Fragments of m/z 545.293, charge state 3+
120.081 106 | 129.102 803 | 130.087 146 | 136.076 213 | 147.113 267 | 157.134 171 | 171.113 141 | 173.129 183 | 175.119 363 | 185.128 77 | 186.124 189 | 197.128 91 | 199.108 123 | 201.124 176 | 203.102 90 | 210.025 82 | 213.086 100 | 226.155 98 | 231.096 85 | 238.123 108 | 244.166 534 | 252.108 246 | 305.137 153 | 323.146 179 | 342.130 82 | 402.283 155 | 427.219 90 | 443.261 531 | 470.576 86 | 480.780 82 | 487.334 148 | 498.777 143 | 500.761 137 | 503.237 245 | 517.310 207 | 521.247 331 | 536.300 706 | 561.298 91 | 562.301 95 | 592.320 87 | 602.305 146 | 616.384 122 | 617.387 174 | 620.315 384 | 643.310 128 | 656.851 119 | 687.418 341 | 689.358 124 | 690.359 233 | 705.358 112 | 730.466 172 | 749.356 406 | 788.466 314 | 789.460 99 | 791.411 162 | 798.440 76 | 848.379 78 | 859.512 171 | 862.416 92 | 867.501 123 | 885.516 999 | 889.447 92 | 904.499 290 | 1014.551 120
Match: HNAPTVEPTGIDKVR
Probability correct: 99%
PTMs: none | Theoretical neutral mass: 1632.8584 Da | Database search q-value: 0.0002 | Precursor neutral mass: 1632.857 Da | Stretches of unproven order: H1-N2, P4-T5, G10-I11, K13-V14
Peak identities: {"175.12": "y1", "402.28": "y3", "517.31": "y4", "687.42": "y6", "788.47": "y7", "885.52": "y8", "443.26": "y8++", "1014.55": "y9", "252.11": "b2", "323.15": "b3", "521.25": "b5", "620.32": "b6", "749.36": "b7", "867.50": "y8-H2O", "498.78": "y9-H2O++", "305.14": "b3-H2O", "503.24": "b5-H2O", "602.31": "b6-H2O", "592.32": "a6", "171.11": "internal GI", "173.13": "internal TV-CO", "199.11": "internal PT", "201.12": "internal TV", "427.22": "internal PTVE"}

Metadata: The protease here was trypsin. The peptide ions were fragmented by HCD.